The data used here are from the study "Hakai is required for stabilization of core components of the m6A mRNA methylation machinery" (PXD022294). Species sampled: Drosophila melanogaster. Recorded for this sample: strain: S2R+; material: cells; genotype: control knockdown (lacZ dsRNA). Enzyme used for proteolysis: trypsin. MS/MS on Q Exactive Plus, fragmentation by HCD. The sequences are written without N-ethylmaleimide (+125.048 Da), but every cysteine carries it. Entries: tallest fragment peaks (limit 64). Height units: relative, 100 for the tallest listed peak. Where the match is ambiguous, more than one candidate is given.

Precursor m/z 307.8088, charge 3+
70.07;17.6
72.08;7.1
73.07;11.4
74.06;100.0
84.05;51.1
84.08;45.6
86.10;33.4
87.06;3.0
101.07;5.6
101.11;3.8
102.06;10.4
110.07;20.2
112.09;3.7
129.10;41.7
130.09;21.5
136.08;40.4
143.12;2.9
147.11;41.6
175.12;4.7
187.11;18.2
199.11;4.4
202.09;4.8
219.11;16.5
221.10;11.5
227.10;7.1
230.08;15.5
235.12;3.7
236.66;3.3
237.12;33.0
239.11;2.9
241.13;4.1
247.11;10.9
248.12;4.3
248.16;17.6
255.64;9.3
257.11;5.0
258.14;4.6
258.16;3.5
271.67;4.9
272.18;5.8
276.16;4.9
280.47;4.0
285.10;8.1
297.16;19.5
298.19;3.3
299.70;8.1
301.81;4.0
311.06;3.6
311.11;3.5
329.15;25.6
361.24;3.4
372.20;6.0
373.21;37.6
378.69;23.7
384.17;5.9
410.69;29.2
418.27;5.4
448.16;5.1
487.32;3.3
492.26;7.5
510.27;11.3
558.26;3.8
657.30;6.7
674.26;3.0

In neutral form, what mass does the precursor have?
920.405 Da, which is the difference m/z − 1.00728 multiplied by 3.

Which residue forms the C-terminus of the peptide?
Lysine [K].

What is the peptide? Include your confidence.
TYM(ox)HPEK
Est. probability: 99%

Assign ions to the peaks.
y1^2+	74.06
immonium E-H2O	84.05
immonium K-NH3	84.08
y1-H2O	129.10
y1	147.11
immonium Y	136.08
y3	373.21
a2	237.12
y6^2+	410.69
y5^2+	329.15
y6-CH4SO^2+	378.69
y1-NH3	130.09
immonium H	110.07
y5-CH4SO^2+	297.16
y3^2+	187.11
immonium P	70.07
y4	510.27
b2-H2O	247.11
immonium E	102.06
y4^2+	255.64
internal M(ox)H	285.10
y4-H2O	492.26
internal PE	227.10
y5	657.30
internal YM(ox)H	448.16
internal M(ox)H-CO	257.11
y2	276.16
y2-H2O	258.14
internal PE-CO	199.11
precursor-H2O^3+	301.81
immonium K	101.11
internal HP	235.12
internal YM(ox)	311.11
Probably mixed in: TRNEGLTK (3+, m/z 306.84): y2 248.16, b2 258.16, y3 361.24, b3 372.20, y4 418.27, b5 558.26